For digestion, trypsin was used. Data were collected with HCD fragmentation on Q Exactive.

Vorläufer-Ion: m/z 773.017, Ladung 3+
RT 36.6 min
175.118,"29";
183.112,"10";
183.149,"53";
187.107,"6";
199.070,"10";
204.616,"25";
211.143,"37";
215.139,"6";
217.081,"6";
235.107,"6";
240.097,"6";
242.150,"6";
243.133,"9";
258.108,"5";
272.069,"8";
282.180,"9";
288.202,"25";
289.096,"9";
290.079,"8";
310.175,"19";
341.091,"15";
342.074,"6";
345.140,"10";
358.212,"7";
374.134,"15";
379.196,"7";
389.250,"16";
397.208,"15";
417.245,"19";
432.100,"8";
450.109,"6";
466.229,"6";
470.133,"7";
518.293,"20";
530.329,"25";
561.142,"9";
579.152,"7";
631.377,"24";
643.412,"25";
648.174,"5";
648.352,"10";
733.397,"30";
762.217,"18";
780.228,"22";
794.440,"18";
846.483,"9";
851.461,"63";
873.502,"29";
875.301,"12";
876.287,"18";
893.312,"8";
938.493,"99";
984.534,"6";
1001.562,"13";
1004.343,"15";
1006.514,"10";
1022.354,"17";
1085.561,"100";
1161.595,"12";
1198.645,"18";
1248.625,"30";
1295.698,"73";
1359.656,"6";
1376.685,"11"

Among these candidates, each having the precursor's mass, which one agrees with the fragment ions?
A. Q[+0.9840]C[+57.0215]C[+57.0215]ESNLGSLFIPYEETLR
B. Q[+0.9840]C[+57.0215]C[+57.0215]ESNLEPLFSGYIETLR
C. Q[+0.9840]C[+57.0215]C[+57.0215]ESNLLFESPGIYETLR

Answer: B
Per candidate, the matched b and y ions number 9 for A, 18 for B and 11 for C.

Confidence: fairly high, 95%
Peaks accounted for: 175.118: y1, 183.149: int(PL-CO), 199.070: int(ES-H2O), 211.143: int(PL), 215.139: int(TL), 217.081: int(ES), 235.107: int(FS), 243.133: int(LE), 272.069: b2-H2O, 288.202: y2, 290.079: b2, 358.212: int(PLF), 389.250: y3, 432.100: b3-H2O, 450.109: b3, 518.293: y4, 561.142: b4-H2O, 579.152: b4, 631.377: y5, 648.174: b5-H2O, 648.352: y11²⁺, 762.217: b6-H2O, 780.228: b6, 794.440: y6, 851.461: y7, 875.301: b7-H2O, 876.287: b7-NH3, 893.312: b7, 938.493: y8, 1004.343: b8-H2O, 1022.354: b8, 1085.561: y9, 1198.645: y10, 1295.698: y11